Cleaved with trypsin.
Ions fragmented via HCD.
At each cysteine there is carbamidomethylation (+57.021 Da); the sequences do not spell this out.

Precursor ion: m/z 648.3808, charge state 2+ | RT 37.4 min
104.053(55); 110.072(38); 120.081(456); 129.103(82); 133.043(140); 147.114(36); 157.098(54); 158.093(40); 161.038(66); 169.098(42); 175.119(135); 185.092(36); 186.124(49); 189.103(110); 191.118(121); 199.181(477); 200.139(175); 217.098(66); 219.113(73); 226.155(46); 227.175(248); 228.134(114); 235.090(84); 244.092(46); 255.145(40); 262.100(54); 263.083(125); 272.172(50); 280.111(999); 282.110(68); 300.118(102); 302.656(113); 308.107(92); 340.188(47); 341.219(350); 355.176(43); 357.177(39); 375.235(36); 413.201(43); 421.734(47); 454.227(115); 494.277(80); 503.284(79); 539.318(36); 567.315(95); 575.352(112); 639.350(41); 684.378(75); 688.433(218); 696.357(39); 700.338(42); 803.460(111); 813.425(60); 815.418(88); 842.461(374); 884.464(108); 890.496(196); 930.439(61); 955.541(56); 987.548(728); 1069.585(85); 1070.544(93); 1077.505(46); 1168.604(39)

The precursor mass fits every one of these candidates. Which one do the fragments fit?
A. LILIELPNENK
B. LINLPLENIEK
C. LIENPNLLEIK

B fits best.

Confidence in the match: 0.99
Matched peaks:
129.103  y1-H2O
147.114  y1
199.181  a2
227.175  b2
340.188  PLE internal
341.219  b3
357.177  LEN internal
421.734  y7 2+
454.227  PLEN internal
503.284  y4
567.315  PLENI internal
696.357  PLENIE internal
842.461  y7
890.496  b8-NH3
955.541  y8
1069.585  y9
Likely co-fragmented peptide: CFPSDLSLLSR, charge 2, m/z 647.83; its peaks: y1 175.119, b2 308.107, y3 375.235, y5 575.352, y6 688.433, y7 803.460, y9 987.548